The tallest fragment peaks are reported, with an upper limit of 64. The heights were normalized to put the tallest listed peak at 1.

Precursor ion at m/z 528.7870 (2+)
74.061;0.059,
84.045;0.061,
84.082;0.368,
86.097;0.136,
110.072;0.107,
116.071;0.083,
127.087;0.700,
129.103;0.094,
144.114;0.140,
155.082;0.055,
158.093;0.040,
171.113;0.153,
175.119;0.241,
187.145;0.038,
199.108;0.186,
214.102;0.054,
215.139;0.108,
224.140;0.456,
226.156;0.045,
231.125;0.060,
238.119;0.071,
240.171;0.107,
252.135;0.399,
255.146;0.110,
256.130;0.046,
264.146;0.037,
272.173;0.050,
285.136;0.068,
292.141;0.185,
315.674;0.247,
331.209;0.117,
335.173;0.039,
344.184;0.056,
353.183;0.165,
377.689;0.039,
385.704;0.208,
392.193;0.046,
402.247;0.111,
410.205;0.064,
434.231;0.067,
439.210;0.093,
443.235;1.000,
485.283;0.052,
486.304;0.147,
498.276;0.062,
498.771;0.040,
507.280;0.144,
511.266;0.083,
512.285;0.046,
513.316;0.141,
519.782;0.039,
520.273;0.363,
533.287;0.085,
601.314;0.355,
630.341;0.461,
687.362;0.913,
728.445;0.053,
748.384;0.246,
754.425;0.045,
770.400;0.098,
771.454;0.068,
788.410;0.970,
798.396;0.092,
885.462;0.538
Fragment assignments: 443.24 is y9++; 788.41 is y8+; 687.36 is y7+; 127.09 is internal-GP-CO; 885.46 is y9+; 630.34 is y6+; 252.14 is b2-NH3+; 520.27 is precursor-NH3++; 315.67 is y6++; 175.12 is y1+; 385.70 is y8-H2O++; 199.11 is internal-PT; 353.18 is b3-NH3+; 171.11 is internal-PT-CO; 144.11 is a1+; 331.21 is y3+; 402.25 is y4+; 770.40 is y8-H2O+; 533.29 is y5+; 238.12 is internal-PTG-H2O; 434.23 is y9-H2O++; 410.21 is b4-NH3+; 74.06 is Imm-T; 344.18 is y7++; 155.08 is internal-GP; 256.13 is internal-PTG; 392.19 is b8++; 158.09 is y1-NH3+; 519.78 is precursor-H2O++
Peptide call: K(+43.01)PTGPMAGVR
Conf.: 0.55
Next best: (+43.01)-KPTGPMAGVR [0.30]
Localization is not certain.
Species: Candidatus Nitrospira
Precursor neutral mass: 1055.559 Da

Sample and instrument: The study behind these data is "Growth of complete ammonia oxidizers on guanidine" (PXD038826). Source species: Candidatus Nitrospira inopinata. Digestion protease: trypsin. Setup: Q Exactive HF, HCD.